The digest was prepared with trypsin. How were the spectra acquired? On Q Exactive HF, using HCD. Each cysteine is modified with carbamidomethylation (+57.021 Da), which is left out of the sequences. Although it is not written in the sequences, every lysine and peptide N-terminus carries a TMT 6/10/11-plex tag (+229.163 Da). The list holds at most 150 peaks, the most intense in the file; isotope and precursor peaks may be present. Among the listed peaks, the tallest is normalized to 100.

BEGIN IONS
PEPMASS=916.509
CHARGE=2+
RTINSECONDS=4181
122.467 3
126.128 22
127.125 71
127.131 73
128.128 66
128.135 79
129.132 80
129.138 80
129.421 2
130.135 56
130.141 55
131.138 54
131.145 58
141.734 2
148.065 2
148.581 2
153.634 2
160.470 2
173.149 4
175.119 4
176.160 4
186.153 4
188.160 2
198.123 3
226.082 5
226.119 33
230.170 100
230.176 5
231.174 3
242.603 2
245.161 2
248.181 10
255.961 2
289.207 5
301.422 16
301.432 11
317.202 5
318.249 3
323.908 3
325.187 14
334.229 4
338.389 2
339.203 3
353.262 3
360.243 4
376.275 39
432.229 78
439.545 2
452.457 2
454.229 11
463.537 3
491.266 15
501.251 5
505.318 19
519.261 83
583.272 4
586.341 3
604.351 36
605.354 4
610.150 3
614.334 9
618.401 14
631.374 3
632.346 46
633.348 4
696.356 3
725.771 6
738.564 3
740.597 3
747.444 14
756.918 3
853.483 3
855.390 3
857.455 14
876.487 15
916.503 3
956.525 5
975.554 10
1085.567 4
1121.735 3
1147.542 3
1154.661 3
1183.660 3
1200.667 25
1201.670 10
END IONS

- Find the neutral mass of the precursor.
  Multiplying (m/z − 1.00728) by 2 gives a neutral mass of 1831.003 Da.

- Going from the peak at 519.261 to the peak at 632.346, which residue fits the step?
  It works out to 113.085, which fits leucine or isoleucine (L/I) (residue mass 113.084).

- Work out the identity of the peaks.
  376.275  y1
505.318  y2
618.401  y3
747.444  y4
876.487  y5
975.554  y6
1200.667  y8
317.202  b1
432.229  b2
519.261  b3
632.346  b4
857.455  b6
956.525  b7
1085.567  b8
501.251  b3-H2O
614.334  b4-H2O
289.207  a1
491.266  a3
604.351  a4
916.503  parent++
198.123  internal PQ-CO
226.119  internal PQ
325.187  internal PQV
339.203  internal LPQ
454.229  internal PQVE
583.272  internal PQVEE
696.356  internal PQVEEL
230.170  intact tag
126.128  tag reporter
127.125  tag reporter
127.131  tag reporter
128.128  tag reporter
128.135  tag reporter
129.132  tag reporter
129.138  tag reporter
130.135  tag reporter
130.141  tag reporter
131.138  tag reporter
131.145  tag reporter
231.174  intact tag M+1
605.354  a4 M+1
633.348  b4 M+1
1201.670  y8 M+1

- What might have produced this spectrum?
  SDSLPQVEELEK
Probability: 99%

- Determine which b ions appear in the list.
  b1, b2, b3, b4, b6, b7 and b8.

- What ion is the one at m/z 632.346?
  The ion b4 accounts for m/z 632.346: the first 4 residues (SDSL), charge 1+.

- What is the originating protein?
  Protein phosphatase Slingshot homolog 1 (Ssh1, Q76I79), residues 583 to 594.

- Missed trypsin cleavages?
  No.